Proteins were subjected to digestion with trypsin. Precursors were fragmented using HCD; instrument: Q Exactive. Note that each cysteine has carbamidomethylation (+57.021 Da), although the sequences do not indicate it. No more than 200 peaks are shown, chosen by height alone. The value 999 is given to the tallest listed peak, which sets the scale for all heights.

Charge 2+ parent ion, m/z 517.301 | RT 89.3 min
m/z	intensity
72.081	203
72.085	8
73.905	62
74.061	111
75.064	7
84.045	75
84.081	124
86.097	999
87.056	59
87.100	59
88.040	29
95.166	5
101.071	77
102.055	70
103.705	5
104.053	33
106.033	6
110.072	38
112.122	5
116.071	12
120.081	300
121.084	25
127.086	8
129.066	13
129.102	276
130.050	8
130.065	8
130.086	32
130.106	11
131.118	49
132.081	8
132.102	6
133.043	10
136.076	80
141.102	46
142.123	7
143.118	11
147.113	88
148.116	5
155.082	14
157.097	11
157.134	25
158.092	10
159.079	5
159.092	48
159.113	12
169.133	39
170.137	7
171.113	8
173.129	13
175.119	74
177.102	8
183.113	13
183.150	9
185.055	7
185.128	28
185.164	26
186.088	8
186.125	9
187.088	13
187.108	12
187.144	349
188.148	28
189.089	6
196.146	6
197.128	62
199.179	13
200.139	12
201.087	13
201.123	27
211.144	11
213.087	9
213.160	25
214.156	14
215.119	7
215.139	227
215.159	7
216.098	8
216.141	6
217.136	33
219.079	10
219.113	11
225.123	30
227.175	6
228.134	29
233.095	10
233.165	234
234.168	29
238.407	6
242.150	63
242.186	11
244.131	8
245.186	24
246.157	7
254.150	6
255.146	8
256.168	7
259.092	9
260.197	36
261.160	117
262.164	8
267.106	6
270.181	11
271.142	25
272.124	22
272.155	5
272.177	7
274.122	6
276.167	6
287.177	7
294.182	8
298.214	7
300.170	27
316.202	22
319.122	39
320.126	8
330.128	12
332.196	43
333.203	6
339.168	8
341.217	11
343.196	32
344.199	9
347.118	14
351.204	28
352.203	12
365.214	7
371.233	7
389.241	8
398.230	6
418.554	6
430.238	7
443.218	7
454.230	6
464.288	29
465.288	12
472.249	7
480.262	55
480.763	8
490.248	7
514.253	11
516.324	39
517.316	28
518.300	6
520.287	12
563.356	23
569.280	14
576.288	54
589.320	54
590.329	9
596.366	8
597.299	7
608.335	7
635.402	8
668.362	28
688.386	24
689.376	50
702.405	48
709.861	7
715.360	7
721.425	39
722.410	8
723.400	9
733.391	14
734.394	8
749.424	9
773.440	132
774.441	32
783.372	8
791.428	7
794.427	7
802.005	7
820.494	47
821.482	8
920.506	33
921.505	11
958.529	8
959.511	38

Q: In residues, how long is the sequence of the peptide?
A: 9 amino acid residues.

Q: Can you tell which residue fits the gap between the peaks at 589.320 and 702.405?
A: The spacing of 113.085 matches leucine or isoleucine (L/I), whose residue mass is 113.084.

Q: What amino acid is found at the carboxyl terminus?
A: The residue is lysine (K).

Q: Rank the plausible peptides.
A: IFAIAEELK - 0.99

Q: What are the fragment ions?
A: Imm-E-H2O = 84.045; Imm-K-NH3 = 84.081; Imm-L/I = 86.097; Imm-L/I isotope = 87.100; Imm-E = 102.055; Imm-F = 120.081; Imm-F isotope = 121.084; y1-H2O = 129.102; y1-NH3 = 130.086; y1 = 147.113; y1 isotope = 148.116; a2 = 233.165; a2 isotope = 234.168; y2-H2O = 242.186; internal-AIA = 256.168; y2 = 260.197; b2 = 261.160; b2 isotope = 262.164; internal-AEE = 330.128; b3 = 332.196; b3 isotope = 333.203; y3-H2O = 371.233; y3 = 389.241; y5 = 589.320; y6 = 702.405; y7 = 773.440; y7 isotope = 774.441; y8 = 920.506; y8 isotope = 921.505

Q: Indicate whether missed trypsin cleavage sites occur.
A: Zero.